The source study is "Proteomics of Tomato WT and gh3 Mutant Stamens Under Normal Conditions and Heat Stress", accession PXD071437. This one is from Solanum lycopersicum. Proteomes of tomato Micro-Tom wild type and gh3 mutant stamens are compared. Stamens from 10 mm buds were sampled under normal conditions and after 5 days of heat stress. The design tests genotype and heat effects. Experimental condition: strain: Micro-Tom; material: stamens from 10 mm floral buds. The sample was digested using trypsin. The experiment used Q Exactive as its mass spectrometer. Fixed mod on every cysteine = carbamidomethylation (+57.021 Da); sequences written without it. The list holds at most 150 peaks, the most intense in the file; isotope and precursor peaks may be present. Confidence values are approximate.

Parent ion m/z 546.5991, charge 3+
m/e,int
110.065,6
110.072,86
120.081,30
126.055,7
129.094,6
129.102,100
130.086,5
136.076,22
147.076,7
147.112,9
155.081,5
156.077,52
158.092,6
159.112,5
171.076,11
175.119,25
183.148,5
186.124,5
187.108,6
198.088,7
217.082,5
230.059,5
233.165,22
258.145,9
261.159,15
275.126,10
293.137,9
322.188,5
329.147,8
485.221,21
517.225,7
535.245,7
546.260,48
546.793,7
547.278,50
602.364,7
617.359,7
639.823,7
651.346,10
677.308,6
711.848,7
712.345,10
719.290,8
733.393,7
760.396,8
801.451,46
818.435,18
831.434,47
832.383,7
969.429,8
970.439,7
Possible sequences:
1) QSSGPIVHISDSHHH, firm, 99%
PTMs: none | Molecular formula: C69H104N24O23 | Calculated mass: 1636.7706 Da | Mass error: +3.0 ppm | Share of listed intensity explained: 31% | Bond coverage: 8 of 14 | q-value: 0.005 | Observed mass: 1636.775 Da | Termini: one end was not made by the enzyme | Order taken from the database: Q1-S2, S3-G4, P5-V7, S10-D11, S12-H13
Annotated peaks: 156.077 is y_1, 293.137 is y_2, 517.225 is y_4, 719.290 is y_6, 832.383 is y_7, 969.429 is y_8, 485.221 is y_8(2+), 639.823 is y_11(2+), 711.848 is y_13(2+), 275.126 is y_2-H2O, 198.088 is b_2-H2O, 651.346 is b_7-H2O, 329.147 is int. SSGP, 110.072 is H immonium, 712.345 is y_13(2+) isotope, 970.439 is y_8 isotope